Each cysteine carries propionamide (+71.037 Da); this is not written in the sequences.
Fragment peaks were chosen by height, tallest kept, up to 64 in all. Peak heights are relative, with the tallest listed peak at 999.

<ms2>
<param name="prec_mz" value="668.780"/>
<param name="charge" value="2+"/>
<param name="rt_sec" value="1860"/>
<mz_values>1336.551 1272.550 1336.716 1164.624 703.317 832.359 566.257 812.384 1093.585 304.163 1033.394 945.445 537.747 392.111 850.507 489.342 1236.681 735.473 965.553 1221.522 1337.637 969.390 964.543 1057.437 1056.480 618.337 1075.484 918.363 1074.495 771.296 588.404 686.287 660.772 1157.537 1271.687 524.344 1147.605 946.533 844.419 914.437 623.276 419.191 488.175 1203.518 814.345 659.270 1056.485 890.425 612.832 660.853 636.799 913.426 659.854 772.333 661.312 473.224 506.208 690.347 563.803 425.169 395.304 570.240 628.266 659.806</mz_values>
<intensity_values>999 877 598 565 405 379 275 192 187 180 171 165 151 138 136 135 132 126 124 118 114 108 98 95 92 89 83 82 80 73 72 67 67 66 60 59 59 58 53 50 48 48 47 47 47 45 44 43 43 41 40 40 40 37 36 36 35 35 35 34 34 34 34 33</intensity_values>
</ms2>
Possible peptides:
1) DM(+15.99)ELEHFDER	confident
Modifications: oxidation on M2 | Bonds covered: 8 of 9 | Precursor neutral mass: 1335.545 Da
Matched peaks:
ion	m/z
y_2	304.163
y_3	419.191
y_4	566.257
y_5	703.317
y_6	832.359
y_7	945.445
y_7++	473.224
y_8	1074.495
y_8++	537.747
y_9	1221.522
b_3	392.111
b_6	771.296
b_7	918.363
b_8	1033.394
y_5-NH3	686.287
y_6-H2O	814.345
y_8-H2O	1056.480
y_9-H2O	1203.518
b_5-CH4SO	570.240
b_8-CH4SO	969.390
prec	1336.551

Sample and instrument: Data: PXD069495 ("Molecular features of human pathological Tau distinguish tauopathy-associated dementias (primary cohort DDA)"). Origin (species): Homo sapiens. Pathological Tau was isolated from post-mortem brains of people with different tauopathies (Alzheimer disease, familial AD, chronic traumatic encephalopathy, corticobasal degeneration, Pick's disease, progressive supranuclear palsy, dementia with Lewy bodies) and healthy controls to map disease-specific post-translational modifications. This subset holds data-dependent acquisition runs of sarkosyl-insoluble Tau fractions from Alzheimer disease and chronic traumatic encephalopathy cases. The sample: material: cerebral cortex; clinical group: chronic traumatic encephalopathy; extract: sarkosyl-insoluble fraction. The enzyme used for digestion was trypsin. For these measurements the instrument was timsTOF Pro.